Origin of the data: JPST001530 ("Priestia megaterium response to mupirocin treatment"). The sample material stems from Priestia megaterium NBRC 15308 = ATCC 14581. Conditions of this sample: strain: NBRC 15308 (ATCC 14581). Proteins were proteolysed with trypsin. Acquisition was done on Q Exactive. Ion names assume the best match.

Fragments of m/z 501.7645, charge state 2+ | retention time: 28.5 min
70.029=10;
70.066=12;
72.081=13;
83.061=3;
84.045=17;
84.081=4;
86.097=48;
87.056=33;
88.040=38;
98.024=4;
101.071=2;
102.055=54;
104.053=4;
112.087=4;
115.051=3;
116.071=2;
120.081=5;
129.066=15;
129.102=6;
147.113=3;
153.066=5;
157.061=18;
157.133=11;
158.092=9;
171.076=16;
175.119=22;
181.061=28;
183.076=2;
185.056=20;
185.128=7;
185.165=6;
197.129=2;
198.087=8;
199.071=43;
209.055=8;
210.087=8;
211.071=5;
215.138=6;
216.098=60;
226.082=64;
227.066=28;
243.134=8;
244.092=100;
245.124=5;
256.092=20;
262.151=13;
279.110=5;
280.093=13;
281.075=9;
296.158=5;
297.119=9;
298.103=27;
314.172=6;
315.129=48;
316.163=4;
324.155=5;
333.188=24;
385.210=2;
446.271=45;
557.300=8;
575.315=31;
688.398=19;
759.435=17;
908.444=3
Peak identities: 84.045: E-H2O immonium, 86.097: L/I immonium, 87.056: a(1), 102.055: E immonium, 112.087: R-NH3 immonium, 157.133: int(AL-CO), 158.092: y(1)-NH3, 175.119: y(1), 185.128: int(AL), 215.138: int(LE-CO), 216.098: a(2), 226.082: b(2)-H2O, 227.066: b(2)-NH3, 243.134: int(LE), 244.092: b(2), 245.124: y(2)-NH3, 262.151: y(2), 296.158: int(EAL-H2O), 297.119: b(3)-H2O, 298.103: b(3)-NH3, 314.172: int(EAL), 315.129: b(3), 316.163: y(3)-NH3, 333.188: y(3), 446.271: y(4), 557.300: y(5)-H2O, 575.315: y(5), 688.398: y(6), 759.435: y(7)
Peptide candidates:
1. NEALEIASR (99%)
PTMs: none
Calculated mass: 1001.5142 Da
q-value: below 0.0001
Source protein: Translation initiation factor IF-3 (infC, A0A0B6AFQ7)
Position in protein: 27-35
Protein's organism: Priestia megaterium
Precursor neutral mass: 1001.514 Da
Stretches of unproven order: N1-E2